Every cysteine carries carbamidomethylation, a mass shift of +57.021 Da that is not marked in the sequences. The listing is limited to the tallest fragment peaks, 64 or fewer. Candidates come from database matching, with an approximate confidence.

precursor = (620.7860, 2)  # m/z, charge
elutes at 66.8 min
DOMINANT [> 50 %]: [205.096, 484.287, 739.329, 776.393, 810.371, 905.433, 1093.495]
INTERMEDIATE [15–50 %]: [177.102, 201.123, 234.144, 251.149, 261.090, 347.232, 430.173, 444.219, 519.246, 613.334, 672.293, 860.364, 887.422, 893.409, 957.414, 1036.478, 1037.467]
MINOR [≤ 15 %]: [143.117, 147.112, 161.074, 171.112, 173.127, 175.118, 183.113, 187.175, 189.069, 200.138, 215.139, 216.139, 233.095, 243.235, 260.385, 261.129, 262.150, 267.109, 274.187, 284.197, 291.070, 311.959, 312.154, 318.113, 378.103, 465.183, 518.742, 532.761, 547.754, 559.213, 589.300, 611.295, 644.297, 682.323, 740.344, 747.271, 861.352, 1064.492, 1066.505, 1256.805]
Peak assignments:
y1+ +K 147.112
y2+ +S 234.144
y3+ +L 347.232
y4+ +H 484.287
y5+ +E 613.334
y6+ +Y 776.393
y7+ +E 905.433
y8+ +M 1036.478
y8++ 518.742
y9+ +G 1093.495
b2+ +FG 205.096
b4+ +ME 465.183
y7-H2O+ 887.422
y7-H2O++ 444.219
a2+ 177.102
int. GM-CO 161.074
int. LS-CO 173.127
int. LS-H2O 183.113
int. GM 189.069
int. LS 201.123
int. ME-CO 233.095
int. HL 251.149
int. ME 261.090
int. EH 267.109
int. GME 318.113
int. YEH 430.173
int. EYEH 559.213
Likeliest peptide: FGMEYEHLSK (confidence 99%)
PTMs: none
Calculated monoisotopic mass: 1239.5594 Da
Precursor error: -1.6 ppm
Intensity explained: 56%
Bond coverage: 9 of 9
Neutral mass: 1239.557 Da
Order taken from the database: none

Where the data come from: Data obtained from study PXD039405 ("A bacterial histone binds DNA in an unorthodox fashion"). Recorded for this sample: organism: Bdellovibrio bacteriovorus; material: cells; extract: whole cell extract; method: Q Exactive, HCD, 120 min gradient. Digestion of the proteins employed trypsin. Spectra were acquired by HCD fragmentation.